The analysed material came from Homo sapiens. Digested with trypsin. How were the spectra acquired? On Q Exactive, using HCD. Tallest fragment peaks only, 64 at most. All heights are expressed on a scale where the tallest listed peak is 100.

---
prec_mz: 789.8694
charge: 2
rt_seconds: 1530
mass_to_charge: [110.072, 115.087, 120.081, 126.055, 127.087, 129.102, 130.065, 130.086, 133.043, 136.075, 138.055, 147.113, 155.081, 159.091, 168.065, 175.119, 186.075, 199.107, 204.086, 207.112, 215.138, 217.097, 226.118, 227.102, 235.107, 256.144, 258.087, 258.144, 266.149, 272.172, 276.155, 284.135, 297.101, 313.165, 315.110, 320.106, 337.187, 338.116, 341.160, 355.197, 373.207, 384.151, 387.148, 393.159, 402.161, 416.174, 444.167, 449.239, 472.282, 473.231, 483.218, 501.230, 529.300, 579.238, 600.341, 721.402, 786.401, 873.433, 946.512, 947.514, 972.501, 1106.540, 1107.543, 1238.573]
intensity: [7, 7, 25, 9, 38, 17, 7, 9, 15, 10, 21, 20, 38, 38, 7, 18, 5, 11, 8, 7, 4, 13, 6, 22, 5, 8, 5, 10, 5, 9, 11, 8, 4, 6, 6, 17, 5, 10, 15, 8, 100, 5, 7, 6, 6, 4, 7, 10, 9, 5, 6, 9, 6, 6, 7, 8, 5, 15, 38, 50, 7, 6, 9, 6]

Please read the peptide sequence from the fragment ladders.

Converting the precursor at m/z 789.8694 (2+) to neutral mass gives 1577.724 Da.

Start at 19.018 (water plus a proton) and follow the y series from the C-terminus:
y1 147.113: +128.095 = K
y2 276.155: +129.042 = E
y3 373.207: +97.052 = P
y4 472.282: +99.075 = V
y5 529.300: +57.018 = G
y6 600.341: +71.041 = A
y? 786.401: +186.060 = a mass that would fit W, or A + D, or E + G
y? 873.433: +87.032 = S
y? 972.501: +99.068 = V
y? 1238.573: +266.072 = an unassigned stretch
Delta mass, final y ion to intact peptide (MH+): 340.16 = an unassigned stretch

b series, reading in from the N-terminus, initial value a proton (1.007):
b2 155.081: +154.074 = a mass that would fit G + P
b3 341.160: +186.079 = W
b4 444.167: +103.007 = C

Joining the ladders at b 444.167 and y 972.501: 163.07 = Y

Combined: (154.074 Da)WCYVS(186.060 Da)AGVPEK. These steps give only the mass of each gap.

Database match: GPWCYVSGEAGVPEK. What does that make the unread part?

GP weighs 154.074, for the gap of 154.074.
GE weighs 186.064, for the gap of 186.060.
The peptide's calculated mass is 1577.718 Da.

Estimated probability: 0.99
Fragment annotation: y3 373.207 | a2 127.087 | b2 155.081 | immonium W 159.091 | int. PE 227.102 | y1 147.113 | y1-H2O 129.102 | y9 873.433 | b3 341.160 | int. PE-CO 199.107 | y2 276.155 | immonium Y 136.075 | y2-H2O 258.144 | y4 472.282 | y1-NH3 130.086 | y3-H2O 355.197 | y10 972.501 | b4 444.167 | int. PWC 387.148 | y6 600.341 | y5 529.300 | a3 313.165 | y12 1238.573 | y8 786.401 | a4 416.174